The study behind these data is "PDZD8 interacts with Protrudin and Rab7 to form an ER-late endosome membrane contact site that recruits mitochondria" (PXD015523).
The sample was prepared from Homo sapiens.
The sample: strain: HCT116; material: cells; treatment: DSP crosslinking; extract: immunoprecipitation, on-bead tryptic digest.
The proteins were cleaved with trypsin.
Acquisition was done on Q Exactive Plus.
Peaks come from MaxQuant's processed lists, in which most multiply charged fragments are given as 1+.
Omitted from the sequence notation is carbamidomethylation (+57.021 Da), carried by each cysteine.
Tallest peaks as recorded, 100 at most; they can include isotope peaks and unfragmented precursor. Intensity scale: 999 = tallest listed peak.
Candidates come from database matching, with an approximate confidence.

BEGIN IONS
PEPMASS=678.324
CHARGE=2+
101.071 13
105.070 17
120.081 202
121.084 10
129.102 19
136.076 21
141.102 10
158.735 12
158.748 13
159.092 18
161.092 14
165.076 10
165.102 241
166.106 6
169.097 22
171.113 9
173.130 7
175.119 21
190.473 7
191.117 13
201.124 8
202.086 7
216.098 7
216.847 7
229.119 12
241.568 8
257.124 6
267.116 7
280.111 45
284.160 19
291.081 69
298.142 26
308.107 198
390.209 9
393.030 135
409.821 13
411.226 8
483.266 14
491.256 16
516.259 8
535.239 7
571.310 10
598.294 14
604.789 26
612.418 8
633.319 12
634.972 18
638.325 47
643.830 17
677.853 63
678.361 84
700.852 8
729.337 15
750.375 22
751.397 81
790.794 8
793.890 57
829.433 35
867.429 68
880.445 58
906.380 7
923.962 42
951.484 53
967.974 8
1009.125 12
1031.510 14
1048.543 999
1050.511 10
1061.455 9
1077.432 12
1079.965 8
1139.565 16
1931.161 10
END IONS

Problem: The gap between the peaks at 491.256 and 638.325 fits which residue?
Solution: The spacing of 147.069 matches phenylalanine (F), whose residue mass is 147.068.

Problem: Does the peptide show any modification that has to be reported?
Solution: No, there is none to report.

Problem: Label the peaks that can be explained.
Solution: y1 +R (175.12) | y3 +NT (390.21) | y4 +T (491.26) | y5 +F (638.33) | y7 +EL (880.45) | y8 +A (951.48) | y9 +P (1048.54) | y10++ +C (604.79) | b2 +FC (308.11) | y9-NH3 (1031.51) | y9-NH3++ (516.26) | a2 (280.11) | PA-CO internal (141.10) | PA internal (169.10) | TN internal (216.10) | PAE internal (298.14) | PAEL internal (411.23) | imm(F) (120.08) | imm(F) iso1 (121.08)

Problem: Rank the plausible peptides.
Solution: FCPAELFTNTR (confidence 0.99)

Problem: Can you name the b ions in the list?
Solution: b2.